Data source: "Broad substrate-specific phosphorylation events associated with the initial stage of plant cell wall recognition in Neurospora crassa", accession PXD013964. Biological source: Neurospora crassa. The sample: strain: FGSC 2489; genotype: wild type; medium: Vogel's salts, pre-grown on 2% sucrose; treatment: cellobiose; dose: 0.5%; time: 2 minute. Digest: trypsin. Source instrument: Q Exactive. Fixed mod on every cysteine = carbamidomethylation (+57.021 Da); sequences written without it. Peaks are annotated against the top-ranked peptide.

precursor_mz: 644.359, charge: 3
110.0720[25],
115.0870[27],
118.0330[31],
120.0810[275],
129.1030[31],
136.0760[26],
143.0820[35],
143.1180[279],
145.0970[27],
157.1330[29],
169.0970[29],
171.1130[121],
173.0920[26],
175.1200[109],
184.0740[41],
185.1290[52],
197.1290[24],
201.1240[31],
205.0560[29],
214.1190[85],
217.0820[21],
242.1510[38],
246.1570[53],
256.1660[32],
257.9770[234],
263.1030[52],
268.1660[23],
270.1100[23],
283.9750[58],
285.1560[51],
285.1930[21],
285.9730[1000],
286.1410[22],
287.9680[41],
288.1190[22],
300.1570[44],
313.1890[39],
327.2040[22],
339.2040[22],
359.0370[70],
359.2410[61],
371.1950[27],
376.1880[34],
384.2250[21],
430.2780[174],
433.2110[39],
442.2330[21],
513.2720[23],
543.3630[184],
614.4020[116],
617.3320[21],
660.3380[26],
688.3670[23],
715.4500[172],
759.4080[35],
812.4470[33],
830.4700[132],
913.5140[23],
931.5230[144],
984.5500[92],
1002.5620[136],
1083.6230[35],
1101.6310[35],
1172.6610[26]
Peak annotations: int AA-CO (115.09) | imm F (120.08) | int AA (143.08) | a2 (143.12) | int AT-CO (145.10) | int LA-CO (157.13) | b2 (171.11) | int AT (173.09) | y1 (175.12) | int LA (185.13) | int AAA (214.12) | int TD (217.08) | int AAV (242.15) | y2 (246.16) | int LAA (256.17) | int FD (263.10) | int ATD-H2O (270.11) | int AAAA (285.16) | int ATD (288.12) | int DLA (300.16) | int AAAV (313.19) | int LAAA (327.20) | y3 (359.24) | int DLAA (371.20) | int LFD (376.19) | y4 (430.28) | b4 (433.21) | y5 (543.36) | y6 (614.40) | b6 (617.33) | b7 (688.37) | y7 (715.45) | b8 (759.41) | y8 (830.47) | y9-H2O (913.51) | y9 (931.52) | y10-H2O (984.55) | y10 (1002.56) | y11-H2O (1083.62) | y11 (1101.63) | y12 (1172.66)
Top hit: GLFDLAAAAVATDTALALAR
Match probability: 99%
Chemical formula: C86H143N23O27
Theoretical neutral mass: 1930.0524 Da
Intensity explained: 61%
Cleavages seen: 16 of 19
Source protein: DUF6604 domain-containing protein (NCU17105, V5IKP8)